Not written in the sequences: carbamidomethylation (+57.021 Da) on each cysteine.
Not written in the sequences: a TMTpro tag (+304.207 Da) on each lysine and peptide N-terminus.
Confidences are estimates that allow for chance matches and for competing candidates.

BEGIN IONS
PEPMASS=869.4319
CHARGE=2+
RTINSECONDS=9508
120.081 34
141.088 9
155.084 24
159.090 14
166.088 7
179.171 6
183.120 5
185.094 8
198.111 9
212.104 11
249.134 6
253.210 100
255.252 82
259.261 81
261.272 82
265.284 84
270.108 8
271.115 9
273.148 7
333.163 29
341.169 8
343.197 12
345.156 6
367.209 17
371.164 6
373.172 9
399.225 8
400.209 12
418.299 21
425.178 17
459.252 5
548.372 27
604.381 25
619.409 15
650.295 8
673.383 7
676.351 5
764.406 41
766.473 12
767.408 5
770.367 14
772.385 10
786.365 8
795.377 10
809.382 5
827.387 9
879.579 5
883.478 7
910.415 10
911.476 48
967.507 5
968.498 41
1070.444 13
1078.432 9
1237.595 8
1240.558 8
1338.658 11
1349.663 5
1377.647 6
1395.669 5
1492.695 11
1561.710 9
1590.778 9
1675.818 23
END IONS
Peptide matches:
1) IWCFGPDGTGPNI, 99%
Modifications: only the fixed ones; Chemical formula: C73[13C]7H117N17[15N]2O22S; Calculated monoisotopic mass: 1736.8517 Da; Mass error: -1.4 ppm; Bond coverage: 8 of 12; Observed mass: 1736.849 Da; Termini: one end was not made by the enzyme; Stretches of unproven order: P6-G8, P11-I13
Fragment matches: 120.08 Imm-F; 159.09 Imm-W; 270.11 internal GPD; 343.20 y(3); 418.30 b(1); 604.38 b(2); 764.41 b(3); 770.37 y(8); 809.38 y(9)-H2O; 827.39 y(9); 883.48 a(4); 911.48 b(4); 968.50 b(5); 1237.60 b(8); 1338.66 b(9); 1377.65 b(10)-H2O; 1395.67 b(10)

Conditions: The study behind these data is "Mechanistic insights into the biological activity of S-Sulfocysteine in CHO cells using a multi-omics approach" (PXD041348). The sample under study is from Cricetulus griseus. Conditions of this sample: run type: fraction series; strain: CHO-K1 GS; material: cells; extract: tryptic peptides, high pH reversed-phase fraction; fraction: fraction 3. Proteins were proteolysed with trypsin. Acquisition instrument: timsTOF Pro.